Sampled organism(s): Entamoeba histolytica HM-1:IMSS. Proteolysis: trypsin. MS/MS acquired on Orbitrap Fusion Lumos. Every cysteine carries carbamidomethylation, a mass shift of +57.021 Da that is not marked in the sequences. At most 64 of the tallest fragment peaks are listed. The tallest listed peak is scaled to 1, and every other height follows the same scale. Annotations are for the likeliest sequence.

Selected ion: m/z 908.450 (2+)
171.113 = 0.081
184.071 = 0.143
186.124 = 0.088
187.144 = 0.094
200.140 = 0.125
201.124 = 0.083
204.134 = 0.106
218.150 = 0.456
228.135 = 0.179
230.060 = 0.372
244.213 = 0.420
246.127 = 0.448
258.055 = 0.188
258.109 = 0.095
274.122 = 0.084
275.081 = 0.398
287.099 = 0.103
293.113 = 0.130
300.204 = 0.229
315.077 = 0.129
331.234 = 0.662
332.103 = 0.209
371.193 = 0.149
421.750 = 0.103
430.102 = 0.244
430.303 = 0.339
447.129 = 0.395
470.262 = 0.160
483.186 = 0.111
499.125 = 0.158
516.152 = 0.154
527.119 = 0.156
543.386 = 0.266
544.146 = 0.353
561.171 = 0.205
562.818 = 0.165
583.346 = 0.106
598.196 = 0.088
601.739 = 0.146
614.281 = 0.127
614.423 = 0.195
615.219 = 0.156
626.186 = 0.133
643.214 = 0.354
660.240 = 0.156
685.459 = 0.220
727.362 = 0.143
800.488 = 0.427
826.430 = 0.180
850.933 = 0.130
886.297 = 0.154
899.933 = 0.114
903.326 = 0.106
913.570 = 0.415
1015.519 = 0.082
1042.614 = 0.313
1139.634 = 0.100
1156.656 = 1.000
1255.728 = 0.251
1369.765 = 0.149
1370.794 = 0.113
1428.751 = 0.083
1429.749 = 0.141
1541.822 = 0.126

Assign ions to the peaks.
200.140: y2-H2O, 201.124: y2-NH3, 218.150: y2, 258.055: b2-NH3, 258.109: internal-DAA, 275.081: b2, 287.099: internal-NGD, 315.077: b3-NH3, 331.234: y3, 332.103: b3, 371.193: internal-IDAA, 430.102: b4-NH3, 430.303: y4, 447.129: b4, 543.386: y5, 544.146: b5-NH3, 561.171: b5, 614.423: y6, 643.214: b6-NH3, 660.240: b6, 685.459: y7, 800.488: y8, 886.297: b8-NH3, 899.933: p-NH3++, 903.326: b8, 913.570: y9, 1042.614: y10, 1139.634: y11-NH3, 1156.656: y11, 1255.728: y12, 1369.765: y13, 1541.822: y15

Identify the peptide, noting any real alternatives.
CNGDNVNEIDAALVLAK (confidence 99%)